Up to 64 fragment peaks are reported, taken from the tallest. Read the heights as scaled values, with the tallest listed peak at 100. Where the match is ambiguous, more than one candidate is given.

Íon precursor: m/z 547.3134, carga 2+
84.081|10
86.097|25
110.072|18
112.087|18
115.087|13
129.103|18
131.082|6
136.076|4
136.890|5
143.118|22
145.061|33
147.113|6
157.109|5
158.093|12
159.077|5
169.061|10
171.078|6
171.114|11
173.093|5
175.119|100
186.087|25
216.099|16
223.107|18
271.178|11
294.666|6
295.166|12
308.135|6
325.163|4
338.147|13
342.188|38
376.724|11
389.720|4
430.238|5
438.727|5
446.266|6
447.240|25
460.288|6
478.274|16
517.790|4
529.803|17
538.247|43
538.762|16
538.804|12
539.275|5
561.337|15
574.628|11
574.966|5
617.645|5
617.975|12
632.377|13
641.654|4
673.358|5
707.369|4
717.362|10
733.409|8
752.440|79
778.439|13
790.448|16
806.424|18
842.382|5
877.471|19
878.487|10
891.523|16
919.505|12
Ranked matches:
  GQRPGPGGVLR (near certain)
Modifications: none | Molecular formula: C46H80N18O13 | Intensity explained: 43% | Protein match: Uncharacterized protein (FRAAL0890, Q0RSA8) | Protein positions: 224-234 | Organism: Frankia alni | Neutral mass: 1092.612 Da | Order not shown by the fragments: G1-Q2, P4-V9
Identified fragments: immonium L/I at 86.097, immonium R-NH3 at 112.087, y1-H2O at 157.109, a2 at 158.093, b2-NH3 at 169.061, y1 at 175.119, b2 at 186.087, y2-NH3 at 271.178, b3-NH3 at 325.163, b3 at 342.188, y8 2+ at 376.724, y9-NH3 2+ at 446.266, prec-NH3 2+ at 538.804, y8 at 752.440, b9 at 806.424, y9-NH3 at 891.523, b10 at 919.505

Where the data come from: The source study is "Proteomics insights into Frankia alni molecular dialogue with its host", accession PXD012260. Sample species: Frankia alni ACN14a. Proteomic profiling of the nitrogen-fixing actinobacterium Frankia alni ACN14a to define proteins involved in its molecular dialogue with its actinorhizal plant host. Sample details: strain: ACN14a. Proteolytic enzyme: trypsin. For these measurements the instrument was Q Exactive.